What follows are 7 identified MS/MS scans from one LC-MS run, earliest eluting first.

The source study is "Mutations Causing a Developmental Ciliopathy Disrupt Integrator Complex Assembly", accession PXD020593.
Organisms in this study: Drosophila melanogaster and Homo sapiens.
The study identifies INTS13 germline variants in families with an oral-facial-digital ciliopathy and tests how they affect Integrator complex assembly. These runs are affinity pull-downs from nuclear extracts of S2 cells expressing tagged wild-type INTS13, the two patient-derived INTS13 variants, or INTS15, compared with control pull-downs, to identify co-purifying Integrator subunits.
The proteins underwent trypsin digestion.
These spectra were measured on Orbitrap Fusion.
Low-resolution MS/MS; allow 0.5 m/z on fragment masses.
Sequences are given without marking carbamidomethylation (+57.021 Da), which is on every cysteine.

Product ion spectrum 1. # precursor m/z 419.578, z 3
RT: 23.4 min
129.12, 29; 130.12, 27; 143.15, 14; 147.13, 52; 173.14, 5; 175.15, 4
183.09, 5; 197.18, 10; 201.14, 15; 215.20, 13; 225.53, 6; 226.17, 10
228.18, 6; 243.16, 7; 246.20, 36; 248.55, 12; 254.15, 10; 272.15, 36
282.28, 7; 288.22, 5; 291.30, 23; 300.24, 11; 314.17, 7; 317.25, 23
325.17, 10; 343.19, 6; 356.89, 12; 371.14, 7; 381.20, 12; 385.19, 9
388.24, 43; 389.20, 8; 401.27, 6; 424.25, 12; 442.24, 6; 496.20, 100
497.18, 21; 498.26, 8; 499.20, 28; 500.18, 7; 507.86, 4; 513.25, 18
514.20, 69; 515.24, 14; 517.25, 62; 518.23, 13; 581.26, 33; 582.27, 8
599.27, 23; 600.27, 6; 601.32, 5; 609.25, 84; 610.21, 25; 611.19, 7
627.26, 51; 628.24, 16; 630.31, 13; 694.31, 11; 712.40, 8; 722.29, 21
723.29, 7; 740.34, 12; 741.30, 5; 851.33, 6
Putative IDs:
* EIRDILEAAVK, firm
Theoretical neutral mass: 1255.7136 Da | Share of listed intensity explained: 50% | Order taken from the database: E1-I2, R3-D4
Assigned peaks:
129.12, 29 [y1-H2O]; 130.12, 27 [none]; 143.15, 14 [none]; 147.13, 52 [y1]; 173.14, 5 [none]; 175.15, 4 [none]
183.09, 5 [none]; 197.18, 10 [none]; 201.14, 15 [none]; 215.20, 13 [a2]; 225.53, 6 [none]; 226.17, 10 [none]
228.18, 6 [y2-H2O]; 243.16, 7 [b2]; 246.20, 36 [y2]; 248.55, 12 [none]; 254.15, 10 [none]; 272.15, 36 [none]
282.28, 7 [none]; 288.22, 5 [none]; 291.30, 23 [none]; 300.24, 11 [none]; 314.17, 7 [b5²⁺]; 317.25, 23 [y3]
325.17, 10 [none]; 343.19, 6 [none]; 356.89, 12 [none]; 371.14, 7 [none]; 381.20, 12 [b3-H2O]; 385.19, 9 [none]
388.24, 43 [y4]; 389.20, 8 [y4 M+1]; 401.27, 6 [none]; 424.25, 12 [none]; 442.24, 6 [none]; 496.20, 100 [b4-H2O]
497.18, 21 [none]; 498.26, 8 [none]; 499.20, 28 [none]; 500.18, 7 [none]; 507.86, 4 [y9²⁺]; 513.25, 18 [none]
514.20, 69 [b4]; 515.24, 14 [b4 M+1]; 517.25, 62 [y5]; 518.23, 13 [y5 M+1]; 581.26, 33 [none]; 582.27, 8 [none]
599.27, 23 [none]; 600.27, 6 [none]; 601.32, 5 [none]; 609.25, 84 [none]; 610.21, 25 [none]; 611.19, 7 [none]
627.26, 51 [b5]; 628.24, 16 [b5 M+1]; 630.31, 13 [y6]; 694.31, 11 [none]; 712.40, 8 [none]; 722.29, 21 [none]
723.29, 7 [none]; 740.34, 12 [b6]; 741.30, 5 [b6 M+1]; 851.33, 6 [none]

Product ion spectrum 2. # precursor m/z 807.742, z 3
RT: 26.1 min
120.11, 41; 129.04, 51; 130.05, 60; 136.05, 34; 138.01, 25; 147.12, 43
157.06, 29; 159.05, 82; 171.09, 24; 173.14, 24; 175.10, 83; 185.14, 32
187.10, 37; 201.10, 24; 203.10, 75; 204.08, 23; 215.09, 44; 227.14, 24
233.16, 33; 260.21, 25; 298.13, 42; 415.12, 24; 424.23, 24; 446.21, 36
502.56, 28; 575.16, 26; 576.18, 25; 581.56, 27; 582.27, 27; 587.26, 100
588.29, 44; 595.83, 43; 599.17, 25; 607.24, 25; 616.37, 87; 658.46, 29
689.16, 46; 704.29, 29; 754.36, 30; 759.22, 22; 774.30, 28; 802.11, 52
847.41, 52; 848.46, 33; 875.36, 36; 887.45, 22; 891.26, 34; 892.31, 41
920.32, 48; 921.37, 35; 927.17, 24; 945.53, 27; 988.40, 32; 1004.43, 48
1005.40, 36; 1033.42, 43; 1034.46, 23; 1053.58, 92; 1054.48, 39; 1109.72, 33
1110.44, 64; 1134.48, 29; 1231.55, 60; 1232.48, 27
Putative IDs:
* TTITEAHHIWPTLTDEEWIK, firm
Theoretical neutral mass: 2420.2012 Da | Share of listed intensity explained: 54% | Order taken from the database: T4-H7, T14-D15
Assigned peaks:
120.11, 41 [none]; 129.04, 51 [y1-H2O]; 130.05, 60 [none]; 136.05, 34 [none]; 138.01, 25 [none]; 147.12, 43 [y1]
157.06, 29 [none]; 159.05, 82 [immonium W]; 171.09, 24 [none]; 173.14, 24 [none]; 175.10, 83 [a2]; 185.14, 32 [none]
187.10, 37 [none]; 201.10, 24 [none]; 203.10, 75 [b2]; 204.08, 23 [none]; 215.09, 44 [none]; 227.14, 24 [none]
233.16, 33 [none]; 260.21, 25 [y2]; 298.13, 42 [b3-H2O]; 415.12, 24 [none]; 424.23, 24 [none]; 446.21, 36 [y3]
502.56, 28 [b9²⁺]; 575.16, 26 [y4]; 576.18, 25 [none]; 581.56, 27 [none]; 582.27, 27 [none]; 587.26, 100 [none]
588.29, 44 [none]; 595.83, 43 [b10²⁺]; 599.17, 25 [b6-H2O]; 607.24, 25 [y10-H2O²⁺]; 616.37, 87 [y10²⁺]; 658.46, 29 [none]
689.16, 46 [none]; 704.29, 29 [y5]; 754.36, 30 [b7]; 759.22, 22 [b19³⁺]; 774.30, 28 [y19³⁺]; 802.11, 52 [none]
847.41, 52 [none]; 848.46, 33 [none]; 875.36, 36 [none]; 887.45, 22 [none]; 891.26, 34 [b8]; 892.31, 41 [none]
920.32, 48 [y7]; 921.37, 35 [y7 M+1]; 927.17, 24 [none]; 945.53, 27 [none]; 988.40, 32 [b17²⁺]; 1004.43, 48 [b9]
1005.40, 36 [b9 M+1]; 1033.42, 43 [y8]; 1034.46, 23 [y8 M+1]; 1053.58, 92 [y17²⁺]; 1054.48, 39 [none]; 1109.72, 33 [none]
1110.44, 64 [y18²⁺]; 1134.48, 29 [y9]; 1231.55, 60 [y10]; 1232.48, 27 [y10 M+1]

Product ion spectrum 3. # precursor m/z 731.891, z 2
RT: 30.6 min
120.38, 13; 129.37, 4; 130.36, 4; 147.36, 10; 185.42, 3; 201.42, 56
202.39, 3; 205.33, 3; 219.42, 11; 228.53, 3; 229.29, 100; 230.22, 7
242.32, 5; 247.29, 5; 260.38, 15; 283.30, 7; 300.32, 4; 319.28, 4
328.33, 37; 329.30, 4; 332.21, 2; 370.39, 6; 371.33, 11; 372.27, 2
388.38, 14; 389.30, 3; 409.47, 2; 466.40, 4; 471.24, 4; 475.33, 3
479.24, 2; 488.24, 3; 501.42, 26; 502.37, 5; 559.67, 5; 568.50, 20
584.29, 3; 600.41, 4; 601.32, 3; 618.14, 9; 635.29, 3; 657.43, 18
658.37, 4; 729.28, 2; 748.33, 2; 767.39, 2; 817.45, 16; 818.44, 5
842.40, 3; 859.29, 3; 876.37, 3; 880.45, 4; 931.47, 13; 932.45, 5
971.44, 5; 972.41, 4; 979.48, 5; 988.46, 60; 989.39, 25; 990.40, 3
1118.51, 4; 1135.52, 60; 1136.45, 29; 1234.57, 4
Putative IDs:
* DLVFGNCGVLQLK, firm
Theoretical neutral mass: 1461.7650 Da | Share of listed intensity explained: 82% | Order taken from the database: D1-L2
Assigned peaks:
120.38, 13 [immonium F]; 129.37, 4 [none]; 130.36, 4 [none]; 147.36, 10 [y1]; 185.42, 3 [none]; 201.42, 56 [a2]
202.39, 3 [none]; 205.33, 3 [none]; 219.42, 11 [none]; 228.53, 3 [none]; 229.29, 100 [b2]; 230.22, 7 [none]
242.32, 5 [y2-H2O]; 247.29, 5 [none]; 260.38, 15 [y2]; 283.30, 7 [none]; 300.32, 4 [a3]; 319.28, 4 [none]
328.33, 37 [b3]; 329.30, 4 [none]; 332.21, 2 [none]; 370.39, 6 [y3-H2O]; 371.33, 11 [y3-NH3]; 372.27, 2 [y3-NH3 M+1]
388.38, 14 [y3]; 389.30, 3 [y3 M+1]; 409.47, 2 [y7²⁺]; 466.40, 4 [y8²⁺]; 471.24, 4 [none]; 475.33, 3 [b4]
479.24, 2 [none]; 488.24, 3 [none]; 501.42, 26 [y4]; 502.37, 5 [y4 M+1]; 559.67, 5 [none]; 568.50, 20 [y10²⁺]
584.29, 3 [none]; 600.41, 4 [y5]; 601.32, 3 [none]; 618.14, 9 [y11²⁺]; 635.29, 3 [none]; 657.43, 18 [y6]
658.37, 4 [y6 M+1]; 729.28, 2 [none]; 748.33, 2 [none]; 767.39, 2 [none]; 817.45, 16 [y7]; 818.44, 5 [y7 M+1]
842.40, 3 [none]; 859.29, 3 [none]; 876.37, 3 [none]; 880.45, 4 [none]; 931.47, 13 [y8]; 932.45, 5 [y8 M+1]
971.44, 5 [none]; 972.41, 4 [none]; 979.48, 5 [none]; 988.46, 60 [y9]; 989.39, 25 [y9 M+1]; 990.40, 3 [none]
1118.51, 4 [none]; 1135.52, 60 [y10]; 1136.45, 29 [y10 M+1]; 1234.57, 4 [none]

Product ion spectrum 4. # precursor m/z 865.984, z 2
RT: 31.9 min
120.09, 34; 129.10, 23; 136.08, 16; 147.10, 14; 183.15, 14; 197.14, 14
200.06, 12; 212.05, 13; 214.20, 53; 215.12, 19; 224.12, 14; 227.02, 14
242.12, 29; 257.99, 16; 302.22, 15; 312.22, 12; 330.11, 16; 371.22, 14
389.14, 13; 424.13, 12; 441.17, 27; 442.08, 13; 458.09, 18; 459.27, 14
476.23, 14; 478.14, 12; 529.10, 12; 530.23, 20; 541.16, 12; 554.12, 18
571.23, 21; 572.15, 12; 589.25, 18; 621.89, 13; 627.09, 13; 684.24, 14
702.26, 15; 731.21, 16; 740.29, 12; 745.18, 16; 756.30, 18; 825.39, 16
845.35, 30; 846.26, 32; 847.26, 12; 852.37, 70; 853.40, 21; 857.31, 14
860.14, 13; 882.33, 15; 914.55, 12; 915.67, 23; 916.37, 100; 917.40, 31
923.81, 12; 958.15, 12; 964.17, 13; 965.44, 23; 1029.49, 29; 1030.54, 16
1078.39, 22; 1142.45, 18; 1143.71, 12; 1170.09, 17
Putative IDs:
* QIFSLIIPGNVNM[+15.9949]IR, good
Theoretical neutral mass: 1729.9549 Da | Share of listed intensity explained: 36% | Order taken from the database: Q1-I2, P8-R15
Assigned peaks:
120.09, 34 [immonium F]; 129.10, 23 [none]; 136.08, 16 [none]; 147.10, 14 [none]; 183.15, 14 [none]; 197.14, 14 [none]
200.06, 12 [none]; 212.05, 13 [none]; 214.20, 53 [a2]; 215.12, 19 [none]; 224.12, 14 [b2-H2O]; 227.02, 14 [none]
242.12, 29 [b2]; 257.99, 16 [none]; 302.22, 15 [none]; 312.22, 12 [none]; 330.11, 16 [none]; 371.22, 14 [b3-H2O]
389.14, 13 [b3]; 424.13, 12 [none]; 441.17, 27 [none]; 442.08, 13 [none]; 458.09, 18 [b4-H2O]; 459.27, 14 [none]
476.23, 14 [b4]; 478.14, 12 [none]; 529.10, 12 [none]; 530.23, 20 [none]; 541.16, 12 [none]; 554.12, 18 [none]
571.23, 21 [b5-H2O]; 572.15, 12 [none]; 589.25, 18 [b5]; 621.89, 13 [none]; 627.09, 13 [none]; 684.24, 14 [b6-H2O]
702.26, 15 [b6]; 731.21, 16 [none]; 740.29, 12 [none]; 745.18, 16 [none]; 756.30, 18 [none]; 825.39, 16 [none]
845.35, 30 [none]; 846.26, 32 [none]; 847.26, 12 [none]; 852.37, 70 [none]; 853.40, 21 [none]; 857.31, 14 [none]
860.14, 13 [none]; 882.33, 15 [none]; 914.55, 12 [none]; 915.67, 23 [none]; 916.37, 100 [y8]; 917.40, 31 [y8 M+1]
923.81, 12 [none]; 958.15, 12 [none]; 964.17, 13 [none]; 965.44, 23 [none]; 1029.49, 29 [y9]; 1030.54, 16 [y9 M+1]
1078.39, 22 [none]; 1142.45, 18 [y10]; 1143.71, 12 [none]; 1170.09, 17 [none]

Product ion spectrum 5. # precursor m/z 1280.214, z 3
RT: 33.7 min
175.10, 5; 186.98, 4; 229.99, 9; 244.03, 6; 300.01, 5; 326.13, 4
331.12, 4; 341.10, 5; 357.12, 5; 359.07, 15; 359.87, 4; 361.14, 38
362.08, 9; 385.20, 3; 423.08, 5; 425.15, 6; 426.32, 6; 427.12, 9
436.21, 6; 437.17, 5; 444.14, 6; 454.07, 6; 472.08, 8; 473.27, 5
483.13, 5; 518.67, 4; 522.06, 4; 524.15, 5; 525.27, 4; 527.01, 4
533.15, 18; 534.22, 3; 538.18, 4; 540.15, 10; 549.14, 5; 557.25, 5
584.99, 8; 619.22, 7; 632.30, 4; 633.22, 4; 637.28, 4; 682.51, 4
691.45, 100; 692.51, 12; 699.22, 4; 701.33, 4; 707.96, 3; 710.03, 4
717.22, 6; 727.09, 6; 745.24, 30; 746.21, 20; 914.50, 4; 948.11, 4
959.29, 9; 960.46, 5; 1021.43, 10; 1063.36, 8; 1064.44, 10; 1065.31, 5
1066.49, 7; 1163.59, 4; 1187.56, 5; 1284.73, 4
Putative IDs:
* DGGELLCCDSCPSAYHTFCLNPPLDTIPDGDWR, good
Theoretical neutral mass: 3837.6168 Da | Share of listed intensity explained: 50% | Order taken from the database: D1-G3, L6-N21, L24-D25, T26-D29, G30-D31
Assigned peaks:
175.10, 5 [y1]; 186.98, 4 [none]; 229.99, 9 [b3]; 244.03, 6 [none]; 300.01, 5 [none]; 326.13, 4 [none]
331.12, 4 [none]; 341.10, 5 [b4-H2O]; 357.12, 5 [none]; 359.07, 15 [b4]; 359.87, 4 [none]; 361.14, 38 [y2]
362.08, 9 [y2 M+1]; 385.20, 3 [none]; 423.08, 5 [none]; 425.15, 6 [none]; 426.32, 6 [none]; 427.12, 9 [none]
436.21, 6 [none]; 437.17, 5 [none]; 444.14, 6 [none]; 454.07, 6 [b5-H2O]; 472.08, 8 [b5]; 473.27, 5 [none]
483.13, 5 [none]; 518.67, 4 [none]; 522.06, 4 [none]; 524.15, 5 [none]; 525.27, 4 [none]; 527.01, 4 [none]
533.15, 18 [y4]; 534.22, 3 [y4 M+1]; 538.18, 4 [none]; 540.15, 10 [none]; 549.14, 5 [none]; 557.25, 5 [a6]
584.99, 8 [none]; 619.22, 7 [none]; 632.30, 4 [none]; 633.22, 4 [none]; 637.28, 4 [none]; 682.51, 4 [none]
691.45, 100 [y12²⁺]; 692.51, 12 [none]; 699.22, 4 [none]; 701.33, 4 [none]; 707.96, 3 [none]; 710.03, 4 [none]
717.22, 6 [none]; 727.09, 6 [none]; 745.24, 30 [y6 or b7]; 746.21, 20 [none]; 914.50, 4 [none]; 948.11, 4 [none]
959.29, 9 [y8]; 960.46, 5 [y8 M+1]; 1021.43, 10 [none]; 1063.36, 8 [none]; 1064.44, 10 [none]; 1065.31, 5 [none]
1066.49, 7 [none]; 1163.59, 4 [none]; 1187.56, 5 [y10]; 1284.73, 4 [none]

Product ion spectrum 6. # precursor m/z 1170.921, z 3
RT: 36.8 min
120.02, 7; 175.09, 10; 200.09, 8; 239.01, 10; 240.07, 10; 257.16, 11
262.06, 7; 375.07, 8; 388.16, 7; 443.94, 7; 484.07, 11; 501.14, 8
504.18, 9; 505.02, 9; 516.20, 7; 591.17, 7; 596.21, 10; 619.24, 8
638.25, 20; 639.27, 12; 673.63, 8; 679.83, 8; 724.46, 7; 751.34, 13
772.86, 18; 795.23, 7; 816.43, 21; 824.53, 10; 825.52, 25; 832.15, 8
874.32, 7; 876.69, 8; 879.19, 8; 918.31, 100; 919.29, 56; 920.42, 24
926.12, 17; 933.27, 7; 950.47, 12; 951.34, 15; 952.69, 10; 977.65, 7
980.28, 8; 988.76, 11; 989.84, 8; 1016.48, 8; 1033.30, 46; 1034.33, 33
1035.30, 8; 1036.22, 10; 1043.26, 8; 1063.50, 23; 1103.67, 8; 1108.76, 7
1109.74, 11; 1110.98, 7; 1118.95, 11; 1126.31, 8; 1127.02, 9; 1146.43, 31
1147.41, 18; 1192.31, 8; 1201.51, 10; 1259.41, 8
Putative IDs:
* WSNIHIQALETAGNLAQQFELLDPTTDELSR, firm
Theoretical neutral mass: 3509.7427 Da | Share of listed intensity explained: 53% | Order taken from the database: W1-N3, Q7-A8, E10-T11, A12-E20, P24-T26
Assigned peaks:
120.02, 7 [immonium F]; 175.09, 10 [y1]; 200.09, 8 [none]; 239.01, 10 [none]; 240.07, 10 [none]; 257.16, 11 [none]
262.06, 7 [y2]; 375.07, 8 [y3]; 388.16, 7 [b3]; 443.94, 7 [none]; 484.07, 11 [b4-NH3]; 501.14, 8 [b4]
504.18, 9 [y4]; 505.02, 9 [none]; 516.20, 7 [none]; 591.17, 7 [none]; 596.21, 10 [none]; 619.24, 8 [y5]
638.25, 20 [b5]; 639.27, 12 [none]; 673.63, 8 [none]; 679.83, 8 [none]; 724.46, 7 [none]; 751.34, 13 [b6]
772.86, 18 [none]; 795.23, 7 [none]; 816.43, 21 [none]; 824.53, 10 [none]; 825.52, 25 [none]; 832.15, 8 [none]
874.32, 7 [none]; 876.69, 8 [none]; 879.19, 8 [none]; 918.31, 100 [y8]; 919.29, 56 [y8 M+1]; 920.42, 24 [none]
926.12, 17 [none]; 933.27, 7 [none]; 950.47, 12 [b8]; 951.34, 15 [none]; 952.69, 10 [none]; 977.65, 7 [none]
980.28, 8 [none]; 988.76, 11 [y17²⁺ or b18²⁺]; 989.84, 8 [none]; 1016.48, 8 [y9-NH3]; 1033.30, 46 [y9]; 1034.33, 33 [y9 M+1]
1035.30, 8 [none]; 1036.22, 10 [none]; 1043.26, 8 [none]; 1063.50, 23 [b9]; 1103.67, 8 [none]; 1108.76, 7 [none]
1109.74, 11 [y20²⁺]; 1110.98, 7 [none]; 1118.95, 11 [none]; 1126.31, 8 [none]; 1127.02, 9 [b20²⁺]; 1146.43, 31 [y10]
1147.41, 18 [y10 M+1]; 1192.31, 8 [none]; 1201.51, 10 [none]; 1259.41, 8 [none]

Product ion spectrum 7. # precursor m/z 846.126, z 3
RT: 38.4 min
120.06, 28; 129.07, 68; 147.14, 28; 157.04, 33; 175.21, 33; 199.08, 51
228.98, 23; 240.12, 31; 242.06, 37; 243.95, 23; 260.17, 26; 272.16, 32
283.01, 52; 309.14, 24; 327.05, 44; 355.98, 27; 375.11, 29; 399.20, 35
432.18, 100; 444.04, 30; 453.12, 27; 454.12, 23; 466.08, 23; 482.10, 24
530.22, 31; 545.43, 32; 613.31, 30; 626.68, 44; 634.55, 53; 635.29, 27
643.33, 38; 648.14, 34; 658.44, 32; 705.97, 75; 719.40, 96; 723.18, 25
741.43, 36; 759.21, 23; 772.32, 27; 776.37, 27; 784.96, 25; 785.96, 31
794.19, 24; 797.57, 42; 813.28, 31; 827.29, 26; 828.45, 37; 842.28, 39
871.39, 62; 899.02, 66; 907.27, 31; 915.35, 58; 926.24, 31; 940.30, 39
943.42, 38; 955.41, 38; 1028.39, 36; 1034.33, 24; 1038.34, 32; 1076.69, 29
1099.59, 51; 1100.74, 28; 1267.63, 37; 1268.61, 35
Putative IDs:
* LLDANSESLPTQPAAIEQLLGSLR, good
Theoretical neutral mass: 2535.3544 Da | Share of listed intensity explained: 37% | Order taken from the database: L1-L9, P10-Q12, P13-A14, E17-Q18, S22-L23
Assigned peaks:
120.06, 28 [none]; 129.07, 68 [none]; 147.14, 28 [none]; 157.04, 33 [y1-H2O]; 175.21, 33 [y1]; 199.08, 51 [a2]
228.98, 23 [none]; 240.12, 31 [none]; 242.06, 37 [none]; 243.95, 23 [none]; 260.17, 26 [none]; 272.16, 32 [none]
283.01, 52 [none]; 309.14, 24 [none]; 327.05, 44 [none]; 355.98, 27 [none]; 375.11, 29 [y3]; 399.20, 35 [none]
432.18, 100 [y4]; 444.04, 30 [none]; 453.12, 27 [none]; 454.12, 23 [none]; 466.08, 23 [none]; 482.10, 24 [none]
530.22, 31 [none]; 545.43, 32 [y5]; 613.31, 30 [none]; 626.68, 44 [none]; 634.55, 53 [y12²⁺]; 635.29, 27 [b12²⁺]
643.33, 38 [none]; 648.14, 34 [none]; 658.44, 32 [y6]; 705.97, 75 [none]; 719.40, 96 [b14²⁺]; 723.18, 25 [none]
741.43, 36 [none]; 759.21, 23 [none]; 772.32, 27 [none]; 776.37, 27 [none]; 784.96, 25 [none]; 785.96, 31 [none]
794.19, 24 [none]; 797.57, 42 [y15²⁺]; 813.28, 31 [b8-NH3]; 827.29, 26 [none]; 828.45, 37 [none]; 842.28, 39 [none]
871.39, 62 [none]; 899.02, 66 [none]; 907.27, 31 [none]; 915.35, 58 [y8]; 926.24, 31 [none]; 940.30, 39 [b18²⁺]
943.42, 38 [b9]; 955.41, 38 [none]; 1028.39, 36 [y9]; 1034.33, 24 [none]; 1038.34, 32 [none]; 1076.69, 29 [none]
1099.59, 51 [y10]; 1100.74, 28 [y10 M+1]; 1267.63, 37 [y12]; 1268.61, 35 [y12 M+1]